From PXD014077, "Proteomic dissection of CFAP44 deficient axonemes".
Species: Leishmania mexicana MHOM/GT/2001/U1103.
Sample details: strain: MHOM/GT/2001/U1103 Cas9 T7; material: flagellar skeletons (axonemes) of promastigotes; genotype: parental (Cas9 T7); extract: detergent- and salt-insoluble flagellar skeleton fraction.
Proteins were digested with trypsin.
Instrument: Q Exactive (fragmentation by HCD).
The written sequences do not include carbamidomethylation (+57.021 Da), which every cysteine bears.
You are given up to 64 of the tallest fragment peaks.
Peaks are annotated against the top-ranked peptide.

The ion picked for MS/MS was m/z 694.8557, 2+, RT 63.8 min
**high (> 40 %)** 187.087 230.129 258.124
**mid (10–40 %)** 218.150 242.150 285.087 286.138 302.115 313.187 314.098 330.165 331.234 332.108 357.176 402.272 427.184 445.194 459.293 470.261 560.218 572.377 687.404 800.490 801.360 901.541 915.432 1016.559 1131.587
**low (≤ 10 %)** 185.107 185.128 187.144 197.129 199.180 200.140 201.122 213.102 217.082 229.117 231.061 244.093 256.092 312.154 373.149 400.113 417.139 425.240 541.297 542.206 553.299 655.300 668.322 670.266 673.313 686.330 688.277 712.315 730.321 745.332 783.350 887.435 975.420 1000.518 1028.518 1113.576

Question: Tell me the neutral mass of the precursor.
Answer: M = (m/z − 1.00728) × 2 = 1387.697 Da.

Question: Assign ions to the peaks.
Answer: 185.128 int(AL), 200.140 y2-H2O, 201.122 y2-NH3, 217.082 int(DT), 218.150 y2, 229.117 int(ID), 230.129 a2, 231.061 int(DD), 242.150 int(LGA), 258.124 b2, 286.138 int(DLG), 302.115 int(WD), 312.154 int(DTI-H2O), 313.187 int(GALA), 314.098 int(DDT-H2O), 330.165 int(DTI), 331.234 y3, 332.108 int(DDT), 357.176 int(DLGA), 373.149 b3, 402.272 y4, 417.139 int(WDD), 445.194 int(DDTI), 459.293 y5, 572.377 y6, 687.404 y7, 800.490 y8, 901.541 y9, 1016.559 y10, 1113.576 y11-H2O, 1131.587 y11

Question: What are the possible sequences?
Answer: AWDDTIDLGALAK, 99%

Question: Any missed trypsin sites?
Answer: It has none.